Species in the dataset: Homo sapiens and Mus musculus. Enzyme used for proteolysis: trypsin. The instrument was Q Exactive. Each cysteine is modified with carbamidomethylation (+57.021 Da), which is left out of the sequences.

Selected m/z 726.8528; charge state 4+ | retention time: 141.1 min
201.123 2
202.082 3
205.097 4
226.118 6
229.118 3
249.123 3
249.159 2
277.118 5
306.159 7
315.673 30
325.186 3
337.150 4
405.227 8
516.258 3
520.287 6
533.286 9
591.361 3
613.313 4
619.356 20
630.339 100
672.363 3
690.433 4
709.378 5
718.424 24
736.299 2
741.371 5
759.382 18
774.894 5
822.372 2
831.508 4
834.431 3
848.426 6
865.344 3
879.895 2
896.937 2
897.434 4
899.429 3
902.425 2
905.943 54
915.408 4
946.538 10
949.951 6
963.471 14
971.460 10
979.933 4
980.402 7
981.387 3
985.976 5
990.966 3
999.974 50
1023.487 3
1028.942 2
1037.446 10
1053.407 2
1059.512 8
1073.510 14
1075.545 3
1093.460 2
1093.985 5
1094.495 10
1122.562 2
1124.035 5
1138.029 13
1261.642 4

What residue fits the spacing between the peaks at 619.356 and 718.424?
A residue mass of 99.068, that of valine (V), matches the observed gap of 99.068.

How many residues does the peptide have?
It contains 24 residues.

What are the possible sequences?
#1 RVTYVVLDEADRMFDMGFEPQVMR - 99%

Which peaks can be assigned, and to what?
201.123 = internal VT | 205.097 = internal GF | 226.118 = internal PQ | 229.118 = internal LD | 249.123 = internal FE-CO | 277.118 = internal FE | 306.159 = y2 | 315.673 = y5^2+ | 325.186 = internal PQV | 405.227 = y3 | 516.258 = y4-NH3 | 520.287 = b4 | 533.286 = y4 | 591.361 = a5 | 613.313 = y5-NH3 | 619.356 = b5 | 630.339 = y5 | 690.433 = a6 | 709.378 = b12^2+ | 718.424 = b6 | 741.371 = y6-H2O | 759.382 = y6 | 774.894 = b13^2+ | 822.372 = y13^2+ | 831.508 = b7 | 848.426 = b14^2+ | 879.895 = y14^2+ | 896.937 = b15-H2O^2+ | 897.434 = b15-NH3^2+ | 905.943 = b15^2+ | 915.408 = y15^2+ | 946.538 = b8 | 963.471 = y8 | 971.460 = b16^2+ | 979.933 = y16^2+ | 990.966 = b17-H2O^2+ | 999.974 = b17^2+ | 1037.446 = y17^2+ | 1073.510 = b18^2+ | 1093.985 = y18^2+ | 1094.495 = y18^2+ isotope | 1138.029 = b19^2+ | 1261.642 = b11

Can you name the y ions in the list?
y2, y3, y4, y5, y6, y8, y13, y14, y15, y16, y17 and y18.

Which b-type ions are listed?
b4, b5, b6, b7, b8, b11, b12, b13, b14, b15, b16, b17, b18 and b19.

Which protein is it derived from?
Probable ATP-dependent RNA helicase DDX46 (DDX46, Q7L014, Homo sapiens), residues 522 to 545; number of other genes with the same peptide: 1.